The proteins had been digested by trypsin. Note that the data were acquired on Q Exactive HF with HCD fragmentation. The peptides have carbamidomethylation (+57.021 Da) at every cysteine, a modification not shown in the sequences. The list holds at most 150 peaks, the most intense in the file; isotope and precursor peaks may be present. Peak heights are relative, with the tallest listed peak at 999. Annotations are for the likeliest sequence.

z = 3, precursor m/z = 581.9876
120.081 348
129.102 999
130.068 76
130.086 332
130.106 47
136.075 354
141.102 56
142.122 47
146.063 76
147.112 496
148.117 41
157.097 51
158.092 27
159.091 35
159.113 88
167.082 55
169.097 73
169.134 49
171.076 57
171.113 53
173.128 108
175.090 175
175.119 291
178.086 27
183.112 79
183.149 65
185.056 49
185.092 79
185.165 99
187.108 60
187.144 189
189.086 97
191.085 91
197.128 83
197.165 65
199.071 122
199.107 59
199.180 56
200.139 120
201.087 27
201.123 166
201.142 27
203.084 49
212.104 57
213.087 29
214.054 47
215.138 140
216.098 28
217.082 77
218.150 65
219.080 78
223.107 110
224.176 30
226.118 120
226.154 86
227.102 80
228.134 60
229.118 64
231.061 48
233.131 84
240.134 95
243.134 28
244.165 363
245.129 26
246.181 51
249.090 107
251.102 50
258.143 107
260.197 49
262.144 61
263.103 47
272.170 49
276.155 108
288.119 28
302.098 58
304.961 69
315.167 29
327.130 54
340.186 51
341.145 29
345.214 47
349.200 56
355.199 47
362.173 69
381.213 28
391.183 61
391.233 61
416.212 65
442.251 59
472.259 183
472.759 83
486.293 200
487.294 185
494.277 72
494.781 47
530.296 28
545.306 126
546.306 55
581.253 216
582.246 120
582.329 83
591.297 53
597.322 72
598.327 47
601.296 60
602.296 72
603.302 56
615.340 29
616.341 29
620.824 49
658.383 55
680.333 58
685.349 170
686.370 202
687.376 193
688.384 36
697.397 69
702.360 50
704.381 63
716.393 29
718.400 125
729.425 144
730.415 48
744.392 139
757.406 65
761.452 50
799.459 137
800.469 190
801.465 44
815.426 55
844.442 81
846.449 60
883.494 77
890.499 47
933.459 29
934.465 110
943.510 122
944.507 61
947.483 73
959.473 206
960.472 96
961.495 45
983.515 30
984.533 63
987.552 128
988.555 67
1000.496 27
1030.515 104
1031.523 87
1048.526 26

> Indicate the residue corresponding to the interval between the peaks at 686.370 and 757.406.
Gap 71.036: alanine (A), residue mass 71.037.

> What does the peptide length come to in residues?
Peptide length = 15 residues.

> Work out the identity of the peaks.
y1 +K = 147.112; y2 +P = 244.165; y3 +F = 391.233; y6 +KEI = 761.452; y7 +E = 890.499; y8 +P = 987.552; y8(2+) = 494.277; y12(2+) = 702.360; b6 = 686.370; b7 +A = 757.406; b11(2+) = 620.824; y1-18 = 129.102; y1-17 = 130.086; y2-18 = 226.154; b2-18 = 224.176; immonium F = 120.081; y1-18+i = 130.106; y1+i = 148.117; y8(2+)+i = 494.781; y8+i = 988.555

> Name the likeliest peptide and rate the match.
1. KLVESEAPEKEIFPK	almost certain, 99%

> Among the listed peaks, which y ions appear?
y1, y2, y3, y6, y7, y8 and y12.